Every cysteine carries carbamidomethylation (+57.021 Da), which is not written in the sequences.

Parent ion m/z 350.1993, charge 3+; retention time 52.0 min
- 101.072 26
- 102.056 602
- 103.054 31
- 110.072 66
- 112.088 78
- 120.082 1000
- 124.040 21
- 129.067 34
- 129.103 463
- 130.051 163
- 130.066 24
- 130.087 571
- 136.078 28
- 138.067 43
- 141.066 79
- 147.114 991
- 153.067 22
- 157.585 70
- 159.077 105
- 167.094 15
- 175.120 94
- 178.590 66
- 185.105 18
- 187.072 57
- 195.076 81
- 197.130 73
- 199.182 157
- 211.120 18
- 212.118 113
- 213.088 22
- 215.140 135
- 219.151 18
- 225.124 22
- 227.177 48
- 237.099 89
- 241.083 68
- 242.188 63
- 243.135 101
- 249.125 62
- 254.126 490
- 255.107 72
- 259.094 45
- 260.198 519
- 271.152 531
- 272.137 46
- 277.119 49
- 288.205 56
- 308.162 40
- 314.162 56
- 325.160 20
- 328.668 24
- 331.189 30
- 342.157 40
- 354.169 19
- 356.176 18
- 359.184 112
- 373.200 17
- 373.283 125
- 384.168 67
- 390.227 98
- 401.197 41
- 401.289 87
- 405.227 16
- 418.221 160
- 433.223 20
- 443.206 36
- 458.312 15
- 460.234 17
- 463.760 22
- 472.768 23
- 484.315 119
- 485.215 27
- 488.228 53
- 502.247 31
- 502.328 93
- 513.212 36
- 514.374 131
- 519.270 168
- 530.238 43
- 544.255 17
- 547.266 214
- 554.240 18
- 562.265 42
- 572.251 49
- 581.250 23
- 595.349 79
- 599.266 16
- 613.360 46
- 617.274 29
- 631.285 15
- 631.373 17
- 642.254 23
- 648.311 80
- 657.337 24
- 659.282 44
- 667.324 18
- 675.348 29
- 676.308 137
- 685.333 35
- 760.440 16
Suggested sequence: NRFEEIIK - 99%
Modified residues: none
Calculated mass: 1047.5713 Da
Explained intensity: 72%
Cleavages seen: 6 of 7
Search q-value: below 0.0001
From protein: Elongation factor 1-alpha 1 (TEF1, P0CY35)
Position in protein: 163-170
Species: Candida albicans
Observed mass: 1047.576 Da
Marked peaks:
- immonium F, 120.08
- y(1), 147.11
- immonium E, 102.06
- y(1)-NH3, 130.09
- b(2), 271.15
- y(2), 260.20
- b(2)-NH3, 254.13
- y(1)-H2O, 129.10
- b(4), 547.27
- a(4), 519.27
- b(3), 418.22
- internal II-CO, 199.18
- b(5), 676.31
- internal EI-CO, 215.14
- y(3), 373.28
- y(4)-H2O, 484.32
- internal EI, 243.14
- a(3), 390.23
- y(4), 502.33
- a(5), 648.31
- immonium R-NH3, 112.09
- internal EE-H2O, 241.08
- y(2)-H2O, 242.19
- internal FE-CO, 249.13
- internal FE, 277.12
- internal II, 227.18
- y(5)-H2O, 613.36
- internal EE, 259.09
- b(5)-NH3, 659.28
- b(4)-NH3, 530.24
- internal RFEE, 562.27
- b(3)-NH3, 401.20
- b(2)++, 136.08
- internal EI-H2O, 225.12
- internal RFE, 433.22
- y(5), 631.37

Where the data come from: This sample is of Candida albicans origin. Experimental condition: material: isolated mitochondria; extract: FASP trypsin digest. Protein cleavage by trypsin. Recorded with HCD fragmentation (instrument: LTQ Orbitrap Elite).